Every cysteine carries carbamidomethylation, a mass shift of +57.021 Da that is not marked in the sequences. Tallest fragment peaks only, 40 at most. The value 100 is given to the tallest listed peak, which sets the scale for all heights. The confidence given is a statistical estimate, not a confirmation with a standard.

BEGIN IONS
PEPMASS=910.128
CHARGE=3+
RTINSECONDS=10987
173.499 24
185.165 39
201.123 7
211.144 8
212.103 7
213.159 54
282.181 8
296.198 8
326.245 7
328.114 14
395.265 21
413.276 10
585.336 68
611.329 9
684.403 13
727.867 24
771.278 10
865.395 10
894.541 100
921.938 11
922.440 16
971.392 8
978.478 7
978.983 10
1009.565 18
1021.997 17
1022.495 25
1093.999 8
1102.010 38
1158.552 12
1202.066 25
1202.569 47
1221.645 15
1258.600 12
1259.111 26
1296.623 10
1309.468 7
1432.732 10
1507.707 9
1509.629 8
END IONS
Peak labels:
mz,ion
585.336,y5
684.403,y6 +V
894.541,y8 +PL
1009.565,y9 +D
1221.645,y11 +PD
611.329,y11++
1432.732,y13 +PN
865.395,y15++ +CD(+21.98)
921.938,y16++ +L
978.478,y17++ +L
1021.997,y18++ +S
1102.010,y19++ +C
1158.552,y20++ +I
1202.066,y21++ +S
1258.600,y22++ +L
213.159,b2 +VL
326.245,b3 +L
413.276,b4 +S
1296.623,b11
395.265,b4-H2O
185.165,a2
201.123,LS internal
211.144,PL internal
212.103,PN internal
328.114,PDD internal
922.440,y16++ isotope
978.983,y17++ isotope
1022.495,y18++ isotope
1202.569,y21++ isotope
1259.111,y22++ isotope
Assignment: VLLSICSLLCDPNPDDPLVPEIAR with a sodium ion in place of a proton (+21.982 Da); the site is not settled
Posterior probability: 90%
Measured neutral mass: 2727.362 Da

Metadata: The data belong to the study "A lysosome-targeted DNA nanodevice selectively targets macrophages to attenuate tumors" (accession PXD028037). Source species: Mus musculus. Digestion of the proteins employed trypsin. MS instrument: Orbitrap Fusion Lumos | fragmentation: HCD.